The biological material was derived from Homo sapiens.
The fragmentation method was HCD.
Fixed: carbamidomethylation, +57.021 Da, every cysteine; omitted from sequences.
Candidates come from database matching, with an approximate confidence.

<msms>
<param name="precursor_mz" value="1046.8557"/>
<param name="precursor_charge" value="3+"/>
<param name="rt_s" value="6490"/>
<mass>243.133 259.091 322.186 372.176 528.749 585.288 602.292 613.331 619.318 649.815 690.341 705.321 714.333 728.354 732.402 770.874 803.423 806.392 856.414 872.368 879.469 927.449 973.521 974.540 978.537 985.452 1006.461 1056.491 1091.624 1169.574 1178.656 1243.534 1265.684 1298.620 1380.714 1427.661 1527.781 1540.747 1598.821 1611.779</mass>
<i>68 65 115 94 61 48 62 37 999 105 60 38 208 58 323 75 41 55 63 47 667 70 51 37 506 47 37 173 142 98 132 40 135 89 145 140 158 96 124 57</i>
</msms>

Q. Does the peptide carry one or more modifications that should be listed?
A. Yes, list deamidation on N4.

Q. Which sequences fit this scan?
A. AIGN[Deamidated]KGADQAELEEIAFDSSLVFIPAEFR (almost certain, 98%)

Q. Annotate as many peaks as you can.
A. 619.318 (y5); 879.469 (y7); 978.537 (y8); 732.402 (y6); 714.333 (b14^2+); 1056.491 (b11); 1527.781 (y13); 1380.714 (y12); 1091.624 (y9); 1427.661 (b14); 1265.684 (y11); 1178.656 (y10); 1598.821 (y14); 322.186 (y2); 649.815 (b13^2+); 1169.574 (b12); 1540.747 (b15); 372.176 (internal ELE); 1298.620 (b13); 770.874 (b15^2+); 927.449 (b10); 243.133 (internal EL); 259.091 (internal EE); 856.414 (b9); 602.292 (y5-NH3); 528.749 (b11^2+); 728.354 (b8); 1611.779 (b16); 806.392 (b16^2+); 585.288 (b12^2+); 705.321 (b14-H2O^2+); 613.331 (b7)

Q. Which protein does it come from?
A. Collagen alpha-3(VI) chain (COL6A3, P12111), residues 581 to 609.

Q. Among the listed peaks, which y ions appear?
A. y2, y5, y6, y7, y8, y9, y10, y11, y12, y13 and y14.

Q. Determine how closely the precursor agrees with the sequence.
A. Compared with the calculated m/z (1046.8592), the error amounts to -3.3 ppm.

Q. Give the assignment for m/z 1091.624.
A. The peak at m/z 1091.624 belongs to y9, i.e. the last 9 residues (LVFIPAEFR), charge 1+.